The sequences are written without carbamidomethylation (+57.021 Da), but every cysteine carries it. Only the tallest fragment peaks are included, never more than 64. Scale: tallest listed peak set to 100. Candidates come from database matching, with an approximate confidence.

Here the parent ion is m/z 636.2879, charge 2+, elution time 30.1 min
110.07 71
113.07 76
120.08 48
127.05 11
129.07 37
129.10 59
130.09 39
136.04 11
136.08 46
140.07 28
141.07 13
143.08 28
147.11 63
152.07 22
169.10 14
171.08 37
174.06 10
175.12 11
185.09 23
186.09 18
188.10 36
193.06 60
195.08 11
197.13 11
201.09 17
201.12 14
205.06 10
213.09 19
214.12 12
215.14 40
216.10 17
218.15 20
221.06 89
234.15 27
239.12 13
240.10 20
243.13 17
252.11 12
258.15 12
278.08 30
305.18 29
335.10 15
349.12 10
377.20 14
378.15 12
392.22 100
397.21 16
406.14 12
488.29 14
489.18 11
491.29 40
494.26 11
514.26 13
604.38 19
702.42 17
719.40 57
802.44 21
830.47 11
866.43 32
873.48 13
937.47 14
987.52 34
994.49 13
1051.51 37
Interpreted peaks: 147.11 [y1 +K]; 218.15 [y2 +A]; 305.18 [y3 +S]; 392.22 [y4 +S]; 491.29 [y5 +V]; 719.40 [y7 +DL]; 866.43 [y8 +M(ox)]; 937.47 [y9 +A]; 994.49 [y10 +G]; 1051.51 [y11 +G]; 221.06 [b2 +GM(diox)]; 278.08 [b3 +G]; 335.10 [b4 +G]; 406.14 [b5 +A]; 129.10 [y1-H2O]; 130.09 [y1-NH3]; 201.12 [y2-NH3]; 802.44 [y8-CH4SO]; 873.48 [y9-CH4SO]; 987.52 [y11-CH4SO]; 489.18 [b6-CH4SO]; 193.06 [a2]; 378.15 [a5]; 186.09 [internal GGA]; 349.12 [internal M(diox)GGA]
ID: GM(diox)GGAM(ox)DLVSSAK (0.90)
Modifications: dioxidation on M2 and oxidation on M6; Formula: C49H86N14O21S2; Theoretical neutral mass: 1270.5533 Da; Mass error: +6.2 ppm; Cleavages seen: 10 of 12; Protein: Succinyl-CoA:3-ketoacid coenzyme A transferase 1, mitochondrial (OXCT1, P55809); Position in protein: 422-434; Neutral mass: 1270.561 Da; Residues the ladder does not order: G1-M2, D7-L8

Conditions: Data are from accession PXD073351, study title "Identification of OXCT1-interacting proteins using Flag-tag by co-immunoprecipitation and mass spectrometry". The sample was obtained from Homo sapiens. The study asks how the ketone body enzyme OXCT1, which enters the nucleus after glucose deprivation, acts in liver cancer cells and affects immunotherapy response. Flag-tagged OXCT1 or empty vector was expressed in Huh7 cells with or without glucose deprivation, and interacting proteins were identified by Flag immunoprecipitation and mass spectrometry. Experimental condition: strain: Huh7; material: cells; extract: Flag immunoprecipitate, in-gel trypsin digest. Peptides were generated by digestion with trypsin. Run on Q Exactive HF-X, fragmented with HCD.